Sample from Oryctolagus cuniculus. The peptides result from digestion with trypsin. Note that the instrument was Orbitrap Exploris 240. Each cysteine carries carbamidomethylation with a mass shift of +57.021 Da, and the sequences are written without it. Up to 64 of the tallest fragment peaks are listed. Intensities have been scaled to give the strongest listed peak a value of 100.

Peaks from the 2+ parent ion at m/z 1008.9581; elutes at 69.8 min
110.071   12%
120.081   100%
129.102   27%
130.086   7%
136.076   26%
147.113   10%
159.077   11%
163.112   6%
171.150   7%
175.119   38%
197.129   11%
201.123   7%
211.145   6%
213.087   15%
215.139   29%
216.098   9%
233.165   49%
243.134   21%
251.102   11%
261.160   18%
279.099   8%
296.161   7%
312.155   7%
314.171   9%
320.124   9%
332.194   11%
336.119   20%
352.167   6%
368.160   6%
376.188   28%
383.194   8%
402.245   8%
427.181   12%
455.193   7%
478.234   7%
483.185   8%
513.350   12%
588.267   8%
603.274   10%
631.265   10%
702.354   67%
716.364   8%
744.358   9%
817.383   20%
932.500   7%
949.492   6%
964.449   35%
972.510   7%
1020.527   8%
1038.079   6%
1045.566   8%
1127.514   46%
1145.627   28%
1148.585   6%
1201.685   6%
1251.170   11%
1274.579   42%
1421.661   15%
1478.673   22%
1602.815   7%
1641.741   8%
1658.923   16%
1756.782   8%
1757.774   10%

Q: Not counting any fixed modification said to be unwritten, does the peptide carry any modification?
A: No.

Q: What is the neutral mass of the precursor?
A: 2015.902 Da, found by subtracting 1.00728 from the m/z and multiplying the difference by 2.

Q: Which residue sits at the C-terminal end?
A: R, arginine.

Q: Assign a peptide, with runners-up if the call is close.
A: FIDYGFFYFDGNEVQR
ID confidence: 99%
Lower-ranked matches: nothing close

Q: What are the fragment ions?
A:
120.081,Imm-F
702.354,y6
233.165,a2
1127.514,y9
1274.579,y10
175.119,y1
964.449,y8
376.188,b3
136.076,Imm-Y
1478.673,y12
817.383,y7
336.119,int(DYG)
261.160,b2
1421.661,y11
251.102,int(DY-CO)
1757.774,y14 M+1
320.124,int(FDG)
1641.741,y13
483.185,int(DYGF)
1756.782,y14
402.245,y3
279.099,int(DY)
352.167,int(GFF)
368.160,int(YGF)